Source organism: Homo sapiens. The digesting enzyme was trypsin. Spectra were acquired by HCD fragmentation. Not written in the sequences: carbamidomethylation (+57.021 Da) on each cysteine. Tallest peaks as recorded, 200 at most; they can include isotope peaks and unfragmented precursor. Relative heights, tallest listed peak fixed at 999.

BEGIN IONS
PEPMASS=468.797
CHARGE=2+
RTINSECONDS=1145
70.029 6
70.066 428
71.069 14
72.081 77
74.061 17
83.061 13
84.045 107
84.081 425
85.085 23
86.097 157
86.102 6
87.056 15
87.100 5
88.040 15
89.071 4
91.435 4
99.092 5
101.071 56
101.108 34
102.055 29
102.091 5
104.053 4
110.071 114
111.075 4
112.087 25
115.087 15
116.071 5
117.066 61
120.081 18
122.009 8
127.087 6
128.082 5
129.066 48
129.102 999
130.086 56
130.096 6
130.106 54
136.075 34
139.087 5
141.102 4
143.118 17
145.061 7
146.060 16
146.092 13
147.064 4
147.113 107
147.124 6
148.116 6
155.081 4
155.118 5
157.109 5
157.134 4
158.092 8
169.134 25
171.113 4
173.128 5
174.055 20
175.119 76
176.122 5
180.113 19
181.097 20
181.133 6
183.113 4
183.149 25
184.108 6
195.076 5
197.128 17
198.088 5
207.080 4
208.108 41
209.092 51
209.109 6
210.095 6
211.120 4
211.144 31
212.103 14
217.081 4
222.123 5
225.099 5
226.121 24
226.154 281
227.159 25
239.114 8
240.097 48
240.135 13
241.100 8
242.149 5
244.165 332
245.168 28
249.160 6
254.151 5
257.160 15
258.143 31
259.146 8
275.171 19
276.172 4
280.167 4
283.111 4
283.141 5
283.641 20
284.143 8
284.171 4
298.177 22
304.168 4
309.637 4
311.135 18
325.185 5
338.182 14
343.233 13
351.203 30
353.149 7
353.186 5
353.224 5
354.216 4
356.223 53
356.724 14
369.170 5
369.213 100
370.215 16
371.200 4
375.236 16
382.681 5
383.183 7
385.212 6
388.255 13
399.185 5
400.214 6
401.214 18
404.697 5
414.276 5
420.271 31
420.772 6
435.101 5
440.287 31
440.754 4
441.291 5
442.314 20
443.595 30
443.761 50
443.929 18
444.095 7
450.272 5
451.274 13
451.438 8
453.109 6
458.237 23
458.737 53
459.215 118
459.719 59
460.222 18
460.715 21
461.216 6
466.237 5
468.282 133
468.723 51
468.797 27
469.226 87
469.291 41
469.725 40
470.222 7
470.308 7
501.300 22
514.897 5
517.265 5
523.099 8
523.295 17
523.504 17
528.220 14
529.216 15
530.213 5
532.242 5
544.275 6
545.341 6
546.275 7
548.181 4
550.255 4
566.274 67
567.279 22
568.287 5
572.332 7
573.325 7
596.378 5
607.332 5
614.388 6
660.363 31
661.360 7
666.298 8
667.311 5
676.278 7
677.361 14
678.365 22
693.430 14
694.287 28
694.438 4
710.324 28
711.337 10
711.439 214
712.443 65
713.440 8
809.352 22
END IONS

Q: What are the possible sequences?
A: PKPLSAVPK
Estimated probability: 99%
Other possibilities: nothing close

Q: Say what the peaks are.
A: y1-H2O+ 129.10, immonium P 70.07, immonium K-NH3 84.08, y2+ 244.17, b2+ 226.15, y7+ 711.44, immonium L/I 86.10, int. PLSAV 468.28, y1+ 147.11, int. PLSA 369.21, immonium V 72.08, y7+ iso1 712.44, y1-NH3+ 130.09, y1-H2O+ iso1 130.11, y7++ 356.22, immonium K 101.11, int. SAV 258.14, y8++ 420.27, y2+ iso1 245.17, prec++ 468.80, b2+ iso1 227.16, immonium K-NH3 iso1 85.09, y5+ 501.30, int. PLS 298.18, int. PLSA iso1 370.22, y7++ iso1 356.72, b7+ 693.43, immonium P iso1 71.07, int. SAV-H2O 240.14, y3+ 343.23, y7+ iso2 713.44, int. SAV iso1 259.15, y1+ iso1 148.12, y6+ 614.39, y8++ iso1 420.77, immonium L/I iso1 87.10, y5-H2O++ 242.15, y6-H2O+ 596.38, int. PLS-H2O 280.17, b7+ iso1 694.44

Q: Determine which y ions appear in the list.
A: y1, y2, y3, y5, y6, y7 and y8.